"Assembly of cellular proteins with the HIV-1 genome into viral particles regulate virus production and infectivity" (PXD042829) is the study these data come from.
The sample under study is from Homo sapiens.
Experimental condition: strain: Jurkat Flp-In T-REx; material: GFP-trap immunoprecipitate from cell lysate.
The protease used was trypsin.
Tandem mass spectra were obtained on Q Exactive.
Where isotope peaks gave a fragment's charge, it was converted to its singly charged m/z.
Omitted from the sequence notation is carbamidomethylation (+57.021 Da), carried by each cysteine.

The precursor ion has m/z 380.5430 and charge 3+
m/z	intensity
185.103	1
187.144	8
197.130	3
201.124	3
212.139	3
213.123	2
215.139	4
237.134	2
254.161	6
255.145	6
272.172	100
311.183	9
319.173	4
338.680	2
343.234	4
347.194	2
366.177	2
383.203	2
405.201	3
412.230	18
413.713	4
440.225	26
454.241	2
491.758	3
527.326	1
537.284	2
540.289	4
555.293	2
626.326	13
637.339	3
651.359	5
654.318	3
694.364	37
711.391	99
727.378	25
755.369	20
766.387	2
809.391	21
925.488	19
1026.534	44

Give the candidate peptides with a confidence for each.
1. ITVDGPREPR (prob. 0.99)

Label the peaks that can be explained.
ion	m/z
y2	272.172
y6	711.391
y9	1026.534
y6-NH3	694.364
internal GPRE	440.225
y7-NH3	809.391
y8	925.488
internal GPR	311.183
a2	187.144
y2-H2O	254.161
y2-NH3	255.145
y5-NH3 2+	319.173
y7 2+	413.713
b2	215.139
y4-NH3	540.289
y5-NH3	637.339
internal TV	201.124
y7-NH3 2+	405.201
b2-H2O	197.130
y8-H2O 2+	454.241
y3-H2O	383.203
y6-H2O 2+	347.194

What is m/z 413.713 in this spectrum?
The m/z 413.713 peak is y7 2+, meaning the last 7 residues (DGPREPR), charge 2+.

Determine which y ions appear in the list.
y2, y6, y7, y8 and y9.

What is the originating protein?
Runt-related transcription factor 1 (RUNX1, Q01196), residues 168 to 177.